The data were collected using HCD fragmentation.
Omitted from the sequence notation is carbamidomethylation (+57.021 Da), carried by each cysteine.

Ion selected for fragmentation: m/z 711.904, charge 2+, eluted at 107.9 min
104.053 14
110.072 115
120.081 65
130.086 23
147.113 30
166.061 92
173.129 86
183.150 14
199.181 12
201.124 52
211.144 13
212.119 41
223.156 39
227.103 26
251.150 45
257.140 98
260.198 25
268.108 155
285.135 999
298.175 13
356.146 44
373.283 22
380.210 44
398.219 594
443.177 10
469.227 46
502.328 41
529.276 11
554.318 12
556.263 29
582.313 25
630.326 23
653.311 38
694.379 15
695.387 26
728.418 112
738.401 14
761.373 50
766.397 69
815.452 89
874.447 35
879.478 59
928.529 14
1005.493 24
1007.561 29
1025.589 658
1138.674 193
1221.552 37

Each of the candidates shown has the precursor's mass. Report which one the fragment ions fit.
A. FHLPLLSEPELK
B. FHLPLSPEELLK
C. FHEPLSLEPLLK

FHLPLSPEELLK, option B.

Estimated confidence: 99%
Fragment ions: 147.11 is y1 +K, 260.20 is y2 +L, 373.28 is y3 +L, 502.33 is y4 +E, 728.42 is y6 +PE, 815.45 is y7 +S, 928.53 is y8 +L, 1025.59 is y9 +P, 1138.67 is y10 +L, 285.14 is b2 +FH, 398.22 is b3 +L, 695.39 is b6 +PLS, 582.31 is b10^2+, 130.09 is y1-NH3, 380.21 is b3-H2O, 257.14 is a2, 173.13 is internal LS-CO, 183.15 is internal LP-CO, 201.12 is internal LS, 211.14 is internal LP, 223.16 is internal HL-CO, 227.10 is internal PE, 251.15 is internal HL, 298.18 is internal PLS, 356.15 is internal PEE, 443.18 is internal SPEE, 469.23 is internal PEEL, 653.31 is internal PLSPEE, 110.07 is H immonium, 120.08 is F immonium